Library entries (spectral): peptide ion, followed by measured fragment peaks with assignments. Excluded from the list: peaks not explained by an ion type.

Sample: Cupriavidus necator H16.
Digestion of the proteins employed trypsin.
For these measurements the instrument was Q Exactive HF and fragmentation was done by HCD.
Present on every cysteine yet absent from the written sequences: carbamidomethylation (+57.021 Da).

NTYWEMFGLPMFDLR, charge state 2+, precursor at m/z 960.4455
136.076	53 "Imm-Y"
159.092	11 "Imm-W"
175.119	10 "y1"
188.103	11 "a2"
198.087	14 "b2-H2O"
216.098	27 "b2"
229.101	2 "int(PM)"
265.118	2 "int(TY)"
288.203	61 "y2"
316.129	10 "int(WE)"
322.155	8 "int(YW-CO)"
350.150	12 "int(YW)"
351.169	4 "a3"
361.150	18 "b3-H2O"
362.131	3 "b3-NH3"
379.161	30 "b3"
403.230	7 "y3"
447.170	6 "int(WEM)"
479.192	10 "int(YWE)"
491.196	3 "int(PMFD)"
537.248	2 "a4"
548.214	3 "b4-NH3"
550.302	4 "y4"
565.242	11 "b4"
580.240	2 "int(TYWE)"
604.278	2 "int(PMFDL)"
610.233	2 "int(YWEM)"
666.289	2 "a5"
676.273	4 "b5-H2O"
677.258	4 "b5-NH3"
681.339	2 "y5"
694.283	15 "b5"
761.365	5 "y6-NH3"
762.359	3 "y12-H2O²⁺"
778.391	100 "y6"
807.310	3 "b6-H2O"
808.297	4 "b6-NH3"
825.322	4 "b6"
891.475	16 "y7"
948.497	76 "y8"
955.367	3 "b7-NH3"
972.393	2 "b7"
1011.403	2 "b8-H2O"
1012.384	4 "b8-NH3"
1029.412	3 "b8"
1095.565	57 "y9"
1125.471	2 "b9-NH3"
1226.606	49 "y10"
1337.638	4 "y11-H2O"
1355.649	43 "y11"
1541.728	36 "y12"
1704.788	6 "y13"
Posterior probability: 0.99